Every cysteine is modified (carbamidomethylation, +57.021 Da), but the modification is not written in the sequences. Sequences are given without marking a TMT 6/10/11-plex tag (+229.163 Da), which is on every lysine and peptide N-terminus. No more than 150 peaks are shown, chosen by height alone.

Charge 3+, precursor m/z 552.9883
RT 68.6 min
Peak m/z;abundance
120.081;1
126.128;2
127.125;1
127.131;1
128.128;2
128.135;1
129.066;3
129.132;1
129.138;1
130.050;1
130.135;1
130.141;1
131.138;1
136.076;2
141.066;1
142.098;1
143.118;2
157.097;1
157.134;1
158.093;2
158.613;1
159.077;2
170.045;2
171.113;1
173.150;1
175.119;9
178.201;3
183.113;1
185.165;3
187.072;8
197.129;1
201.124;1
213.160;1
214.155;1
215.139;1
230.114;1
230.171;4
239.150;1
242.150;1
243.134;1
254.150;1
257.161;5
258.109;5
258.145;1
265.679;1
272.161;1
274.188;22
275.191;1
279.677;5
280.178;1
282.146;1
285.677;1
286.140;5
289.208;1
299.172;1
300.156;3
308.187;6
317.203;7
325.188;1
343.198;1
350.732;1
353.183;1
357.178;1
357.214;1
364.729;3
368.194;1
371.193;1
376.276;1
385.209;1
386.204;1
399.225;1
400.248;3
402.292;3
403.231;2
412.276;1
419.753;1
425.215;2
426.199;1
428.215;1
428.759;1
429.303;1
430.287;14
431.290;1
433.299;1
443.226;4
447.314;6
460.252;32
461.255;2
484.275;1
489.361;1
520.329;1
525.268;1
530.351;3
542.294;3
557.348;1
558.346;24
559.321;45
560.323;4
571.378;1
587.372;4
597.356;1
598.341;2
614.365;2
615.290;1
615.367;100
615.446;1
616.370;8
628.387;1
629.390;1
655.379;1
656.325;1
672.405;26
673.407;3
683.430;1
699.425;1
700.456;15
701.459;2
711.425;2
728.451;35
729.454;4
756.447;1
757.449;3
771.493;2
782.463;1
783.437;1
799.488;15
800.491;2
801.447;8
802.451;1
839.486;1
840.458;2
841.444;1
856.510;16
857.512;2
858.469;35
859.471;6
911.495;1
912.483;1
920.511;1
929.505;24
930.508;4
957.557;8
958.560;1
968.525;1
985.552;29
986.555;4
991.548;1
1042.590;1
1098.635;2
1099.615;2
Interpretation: SLQGLAGEIVGEVR (almost certain)
Molecular formula: C69[13C]4H126N19[15N]O23; Calculated mass: 1655.9409 Da; Cleavages seen: 13 of 13; Taxon: Mus musculus; Precursor neutral mass: 1655.943 Da
What each peak is:
175.119,y1
274.188,y2
403.231,y3
460.252,y4
559.321,y5
672.405,y6
801.447,y7
858.469,y8
929.505,y9
1042.590,y10
1099.615,y11
317.203,b1
430.287,b2
558.346,b3
615.367,b4
728.451,b5
799.488,b6
856.510,b7
985.552,b8
1098.635,b9
158.093,y1-NH3
257.161,y2-NH3
386.204,y3-NH3
443.226,y4-NH3
542.294,y5-NH3
655.379,y6-NH3
783.437,y7-H2O
840.458,y8-H2O
841.444,y8-NH3
911.495,y9-H2O
912.483,y9-NH3
412.276,b2-H2O
597.356,b4-H2O
598.341,b4-NH3
711.425,b5-NH3
782.463,b6-NH3
839.486,b7-NH3
968.525,b8-NH3
289.208,a1
402.292,a2
530.351,a3
587.372,a4
700.456,a5
771.493,a6
957.557,a8
129.066,int(AG)
143.118,int(GL-CO)
157.097,int(VG)
159.077,int(GE-CO)
171.113,int(GL)
185.165,int(IV-CO)
187.072,int(GE)
213.160,int(IV)
214.155,int(LQ-CO)
215.139,int(EI-CO)
242.150,int(LQ)
243.134,int(EI)
258.109,int(AGE)
282.146,int(GEI-H2O)
286.140,int(VGE)
299.172,int(LQG)
300.156,int(GEI)
371.193,int(LAGE)
385.209,int(VGEV)
399.225,int(GEIV)
230.171,whole tag
126.128,reporter
127.125,reporter
127.131,reporter
128.128,reporter
128.135,reporter
129.132,reporter
129.138,reporter
130.135,reporter
130.141,reporter
131.138,reporter
275.191,y2 isotope
431.290,b2 isotope
461.255,y4 isotope
560.323,y5 isotope
616.370,b4 isotope
673.407,y6 isotope
701.459,a5 isotope
729.454,b5 isotope
800.491,b6 isotope
802.451,y7 isotope
857.512,b7 isotope
859.471,y8 isotope
930.508,y9 isotope
958.560,a8 isotope
986.555,b8 isotope

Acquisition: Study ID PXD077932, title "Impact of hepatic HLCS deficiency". Sample from Mus musculus. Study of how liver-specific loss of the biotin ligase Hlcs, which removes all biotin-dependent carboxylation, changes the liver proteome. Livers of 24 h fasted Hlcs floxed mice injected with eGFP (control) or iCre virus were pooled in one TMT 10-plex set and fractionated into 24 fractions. Proteolytic enzyme: trypsin. Fragment spectra were generated by HCD and measured on Orbitrap Fusion Lumos.